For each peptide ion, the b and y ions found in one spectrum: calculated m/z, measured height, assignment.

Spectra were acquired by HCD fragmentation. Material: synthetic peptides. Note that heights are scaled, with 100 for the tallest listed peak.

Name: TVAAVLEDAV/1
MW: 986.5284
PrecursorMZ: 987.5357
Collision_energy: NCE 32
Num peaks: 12
118.086 1 y1
189.123 3 y2
201.123 24 b2
272.160 61 b3
304.150 3 y3
343.198 100 b4
433.193 3 y4
442.266 30 b5
546.277 3 y5
555.350 5 b6
684.393 1 b7
799.420 2 b8

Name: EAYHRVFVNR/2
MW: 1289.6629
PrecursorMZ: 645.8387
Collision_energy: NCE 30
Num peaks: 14
175.119 87 y1
201.087 7 b2
289.162 6 y2
388.230 4 y3
464.267 15 y7(2+)
501.209 6 b4
535.299 18 y4
545.799 11 y8(2+)
581.317 100 y9(2+)
634.367 42 y5
657.310 15 b5
756.379 6 b6
903.447 7 b7
1116.558 61 b9

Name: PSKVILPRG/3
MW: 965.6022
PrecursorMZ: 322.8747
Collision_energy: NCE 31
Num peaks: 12
157.097 4 b3(2+)
165.100 3 y3(2+)
185.092 3 b2
232.140 4 y2
263.173 2 b5(2+)
313.187 12 b3
329.193 100 y3
412.255 15 b4
442.277 31 y4
525.340 5 b5
555.361 14 y5
654.430 11 y6

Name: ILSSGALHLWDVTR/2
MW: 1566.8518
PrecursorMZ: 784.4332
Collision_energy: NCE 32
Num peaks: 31
175.119 18 y1
227.175 38 b2
276.167 9 y2
314.207 9 b3
375.235 46 y3
458.261 2 b5
463.746 28 y7(2+)
490.262 23 y4
520.288 9 y8(2+)
529.298 16 b6
555.806 5 y9(2+)
584.317 17 y10(2+)
627.833 31 y11(2+)
642.382 5 b7
671.349 94 y12(2+)
676.341 62 y5
727.891 50 y13(2+)
779.441 25 b8
789.425 75 y6
892.525 13 b9
926.484 100 y7
1039.568 40 y8
1078.604 4 b10
1110.605 14 y9
1167.627 27 y10
1193.631 7 b11
1254.659 28 y11
1292.700 3 b12
1341.691 98 y12
1393.747 2 b13
1454.775 8 y13

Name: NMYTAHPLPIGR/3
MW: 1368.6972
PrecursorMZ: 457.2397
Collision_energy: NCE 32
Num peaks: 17
175.119 4 y1
221.642 6 y4(2+)
232.140 3 y2
246.091 6 b2
326.711 5 y6(2+)
345.224 3 y3
395.240 23 y7(2+)
409.154 2 b3
430.759 4 y8(2+)
442.277 51 y4
481.283 17 y9(2+)
555.361 6 y5
562.814 27 y10(2+)
628.334 4 y11(2+)
652.414 100 y6
789.473 5 y7
860.510 3 y8

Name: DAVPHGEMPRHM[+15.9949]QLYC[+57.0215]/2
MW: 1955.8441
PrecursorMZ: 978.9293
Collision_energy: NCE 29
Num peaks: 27
179.048 7 y1
187.071 11 b2
286.140 8 b3
342.112 6 y2
383.193 2 b4
520.251 6 b5
577.273 5 b6
583.254 2 y4
687.806 1 b12(2+)
706.315 8 b7
719.307 5 y11(2+)
751.835 5 b13(2+)
787.837 13 y12(2+)
808.377 14 b14(2+)
836.363 100 y13(2+)
837.356 7 b8
885.897 5 y14(2+)
889.909 14 b15(2+)
921.416 7 y15(2+)
1090.510 3 b10
1120.503 10 y8
1227.569 3 b11
1251.543 6 y9
1374.604 6 b12
1437.607 14 y11
1574.666 4 y12
1671.719 8 y13

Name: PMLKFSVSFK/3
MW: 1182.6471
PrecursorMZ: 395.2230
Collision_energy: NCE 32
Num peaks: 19
147.113 100 y1
229.101 72 b2
235.643 3 b4(2+)
294.181 54 y2
309.178 5 b5(2+)
342.185 26 b3
352.694 2 b6(2+)
381.213 87 y3
421.742 20 y7(2+)
470.280 6 b4
478.284 5 y8(2+)
480.282 30 y4
543.804 6 y9(2+)
567.314 63 y5
617.348 3 b5
704.380 4 b6
714.382 75 y6
842.477 33 y7
955.561 9 y8

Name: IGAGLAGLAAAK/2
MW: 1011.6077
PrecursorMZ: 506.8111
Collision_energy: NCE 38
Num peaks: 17
147.113 19 y1
171.113 100 b2
218.150 27 y2
242.150 46 b3
289.187 34 y3
299.171 30 b4
360.224 51 y4
412.255 5 b5
473.308 10 y5
483.293 9 b6
530.330 55 y6
540.314 7 b7
601.367 75 y7
714.451 10 y8
771.472 36 y9
842.509 17 y10
899.531 61 y11

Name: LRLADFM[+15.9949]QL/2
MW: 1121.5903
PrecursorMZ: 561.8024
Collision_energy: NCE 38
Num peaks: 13
132.102 8 y1
260.160 4 y2
270.192 7 b2
285.174 1 b5(2+)
358.708 3 b6(2+)
383.277 2 b3
407.196 1 y3
432.226 2 b7(2+)
454.314 8 b4
569.341 100 b5
716.409 67 b6
863.444 13 b7
991.503 2 b8

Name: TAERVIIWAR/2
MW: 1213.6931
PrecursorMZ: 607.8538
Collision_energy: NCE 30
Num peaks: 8
175.119 100 y1
432.235 33 y3
457.290 100 y7(2+)
658.404 33 y5
757.472 67 y6
783.472 67 b7
969.552 33 b8
1040.589 67 b9